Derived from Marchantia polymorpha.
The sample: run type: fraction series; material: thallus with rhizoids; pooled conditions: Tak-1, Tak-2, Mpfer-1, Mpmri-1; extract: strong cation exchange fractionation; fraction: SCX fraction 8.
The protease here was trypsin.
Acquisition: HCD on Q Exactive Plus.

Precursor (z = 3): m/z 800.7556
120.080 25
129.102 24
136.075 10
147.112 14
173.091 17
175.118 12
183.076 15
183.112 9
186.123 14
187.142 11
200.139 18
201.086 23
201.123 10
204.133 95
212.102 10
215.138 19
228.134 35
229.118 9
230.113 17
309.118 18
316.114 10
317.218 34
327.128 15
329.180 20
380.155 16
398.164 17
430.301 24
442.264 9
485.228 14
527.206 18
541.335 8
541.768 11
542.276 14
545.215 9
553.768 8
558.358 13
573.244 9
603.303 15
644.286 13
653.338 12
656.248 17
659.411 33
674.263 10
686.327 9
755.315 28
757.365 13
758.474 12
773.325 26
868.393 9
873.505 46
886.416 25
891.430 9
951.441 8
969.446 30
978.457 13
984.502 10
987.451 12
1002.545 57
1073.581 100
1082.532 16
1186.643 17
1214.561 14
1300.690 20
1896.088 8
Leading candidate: EAGSAEEVLTLNIAEDVTQLIGK
Assignment confidence: firm, 99%
Elemental formula: C103H174N26O39
Bond coverage: 17 of 22
Protein match: Cysteine synthase (AXG93_4510s1100, A0A176WGR1)
Residues: 175-197
Taxon: Marchantia polymorpha
Matched peaks: 129.10 -> y1-H2O, 147.11 -> y1, 173.09 -> a2, 183.08 -> b2-H2O, 183.11 -> internal VT-H2O, 186.12 -> y2-H2O, 187.14 -> internal LT-CO, 200.14 -> internal LN-CO, 201.09 -> b2, 201.12 -> internal VT, 204.13 -> y2, 215.14 -> internal LT, 228.13 -> internal LN, 229.12 -> internal EV, 230.11 -> a3, 316.11 -> internal AED, 317.22 -> y3, 327.13 -> b4-H2O, 329.18 -> internal TLN, 398.16 -> b5-H2O, 430.30 -> y4, 442.26 -> internal LTLN, 527.21 -> b6-H2O, 541.34 -> y5-NH3, 545.22 -> b6, 558.36 -> y5, 656.25 -> b7-H2O, 659.41 -> y6, 674.26 -> b7, 755.32 -> b8-H2O, 758.47 -> y7, 773.33 -> b8, 868.39 -> b9-H2O, 873.51 -> y8, 886.42 -> b9, 969.45 -> b10-H2O, 987.45 -> b10, 1002.55 -> y9, 1073.58 -> y10, 1082.53 -> b11-H2O, 1300.69 -> y12